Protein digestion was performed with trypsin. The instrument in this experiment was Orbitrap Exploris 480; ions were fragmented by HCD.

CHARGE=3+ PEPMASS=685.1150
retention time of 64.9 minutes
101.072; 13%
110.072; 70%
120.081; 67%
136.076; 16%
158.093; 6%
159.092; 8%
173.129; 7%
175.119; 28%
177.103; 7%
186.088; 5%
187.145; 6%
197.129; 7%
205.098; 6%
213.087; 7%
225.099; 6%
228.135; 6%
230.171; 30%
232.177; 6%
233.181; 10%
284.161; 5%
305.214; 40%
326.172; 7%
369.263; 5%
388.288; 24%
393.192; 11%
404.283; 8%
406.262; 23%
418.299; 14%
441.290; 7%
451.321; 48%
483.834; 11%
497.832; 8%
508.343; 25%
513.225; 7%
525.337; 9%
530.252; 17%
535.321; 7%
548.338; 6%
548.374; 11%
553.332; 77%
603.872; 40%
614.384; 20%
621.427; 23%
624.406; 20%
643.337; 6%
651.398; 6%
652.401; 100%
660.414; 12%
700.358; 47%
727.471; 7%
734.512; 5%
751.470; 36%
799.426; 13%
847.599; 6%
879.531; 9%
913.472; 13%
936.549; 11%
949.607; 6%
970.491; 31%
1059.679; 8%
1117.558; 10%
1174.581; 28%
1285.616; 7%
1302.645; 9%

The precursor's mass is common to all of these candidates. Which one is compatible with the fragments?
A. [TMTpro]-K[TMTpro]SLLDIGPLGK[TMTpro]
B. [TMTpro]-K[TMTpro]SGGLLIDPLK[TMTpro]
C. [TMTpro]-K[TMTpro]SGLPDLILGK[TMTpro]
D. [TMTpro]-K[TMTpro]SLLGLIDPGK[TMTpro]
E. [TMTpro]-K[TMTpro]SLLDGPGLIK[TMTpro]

C; [TMTpro]-K[TMTpro]SGLPDLILGK[TMTpro].

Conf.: 0.99
Fragment annotation: 305.214 cleaved tag, 369.263 b1++, 441.290 b3++, 451.321 y1+, 497.832 b4++, 508.343 y2+, 603.872 b6++, 621.427 y3+, 660.414 b7++, 734.512 y4+, 847.599 y5+, 1059.679 y7+